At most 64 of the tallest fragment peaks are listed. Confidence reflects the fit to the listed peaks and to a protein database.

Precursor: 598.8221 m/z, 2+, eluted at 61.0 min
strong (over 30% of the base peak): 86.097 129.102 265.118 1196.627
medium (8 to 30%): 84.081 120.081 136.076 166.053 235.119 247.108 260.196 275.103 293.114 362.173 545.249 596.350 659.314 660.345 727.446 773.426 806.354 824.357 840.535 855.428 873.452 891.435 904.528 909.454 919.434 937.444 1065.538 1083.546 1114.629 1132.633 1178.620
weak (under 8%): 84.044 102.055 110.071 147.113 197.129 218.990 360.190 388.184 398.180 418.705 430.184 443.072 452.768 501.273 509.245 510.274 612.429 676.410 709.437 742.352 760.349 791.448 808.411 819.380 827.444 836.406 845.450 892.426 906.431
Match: EYIDRM(ox)IKI
Reliability: 85%
Not ruled out: EYIDRM(ox)LKI (prob. 10%)
These differ only by I and L, which have the same mass.
Theoretical neutral mass: 1195.6271 Da; Matched intensity: 53%; Precursor neutral mass: 1195.630 Da
Ions assigned for the first candidate: imm(E-H2O) 84.044, imm(K-NH3) 84.081, imm(L/I) 86.097, a1 102.055, imm(Y) 136.076, y2 260.196, a2 265.118, b2-H2O 275.103, b2 293.114, b3-H2O 388.184, y7 2+ 452.768, b5-H2O 659.314, y6-CH4SO 727.446, y6-H2O 773.426, y6 791.448, b6-H2O 806.354, b6 824.357, y7-CH4SO 840.535, b7-CH4SO 873.452, y7 904.528, a7 909.454, b7-H2O 919.434, b7 937.444, b8 1065.538, p 1196.627

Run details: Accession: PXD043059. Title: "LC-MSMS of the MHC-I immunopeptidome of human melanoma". The sample was taken from Homo sapiens. Recorded for this sample: extract: MHC class I immunoprecipitated peptides. Enzyme field: none; sample not digested. MS used: orbitrap.